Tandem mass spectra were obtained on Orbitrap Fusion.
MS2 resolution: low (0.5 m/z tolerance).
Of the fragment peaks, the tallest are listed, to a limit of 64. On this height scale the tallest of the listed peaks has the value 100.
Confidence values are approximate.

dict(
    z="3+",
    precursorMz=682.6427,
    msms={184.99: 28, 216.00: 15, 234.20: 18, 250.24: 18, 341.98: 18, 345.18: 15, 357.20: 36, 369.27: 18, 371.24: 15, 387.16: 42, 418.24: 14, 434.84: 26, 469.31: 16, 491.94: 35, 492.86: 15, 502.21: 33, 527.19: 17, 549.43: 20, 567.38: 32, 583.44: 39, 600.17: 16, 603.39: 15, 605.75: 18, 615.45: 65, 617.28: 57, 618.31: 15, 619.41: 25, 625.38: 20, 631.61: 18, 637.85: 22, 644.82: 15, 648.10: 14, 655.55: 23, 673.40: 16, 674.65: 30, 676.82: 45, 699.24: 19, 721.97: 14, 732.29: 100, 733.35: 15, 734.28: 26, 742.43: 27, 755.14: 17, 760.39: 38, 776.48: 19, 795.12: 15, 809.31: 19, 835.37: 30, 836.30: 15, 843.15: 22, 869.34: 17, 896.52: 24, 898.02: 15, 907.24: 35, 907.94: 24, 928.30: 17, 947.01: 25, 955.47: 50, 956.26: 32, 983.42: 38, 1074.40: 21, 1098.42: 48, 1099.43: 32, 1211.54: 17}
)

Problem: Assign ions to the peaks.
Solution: 184.99 y1 +R[+10.0083], 387.16 y3 +TT, 502.21 y4 +D, 617.28 y5 +D, 732.29 y6 +D, 434.84 y7 2+ +K[+8.0142], 983.42 y8 +D, 491.94 y8 2+, 1098.42 y9 +D, 1211.54 y10 +L, 907.24 y15 2+, 955.47 y16 2+ +P, 234.20 b2 +K[+8.0142]P, 835.37 b7, 418.24 b7 2+, 898.02 y15-H2O 2+, 345.18 b3-H2O, 676.82 prec-H2O 3+, 618.31 y5 M+1, 733.35 y6 M+1, 836.30 b7 M+1, 1099.43 y9 M+1

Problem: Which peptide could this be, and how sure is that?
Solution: K[+8.0142]PEDNENLDDK[+8.0142]DDDTTR[+10.0083], 0.99

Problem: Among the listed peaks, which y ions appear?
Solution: y1, y3, y4, y5, y6, y7, y8, y9, y10, y15 and y16.

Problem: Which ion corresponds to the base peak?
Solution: The ion y6 accounts for m/z 732.29: the last 6 residues (DDDTTR), charge 1+.

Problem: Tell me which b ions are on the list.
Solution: b2 and b7.

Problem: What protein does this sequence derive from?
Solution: AT-rich interactive domain-containing protein 4B (ARID4B, Q4LE39), residues 493 to 509.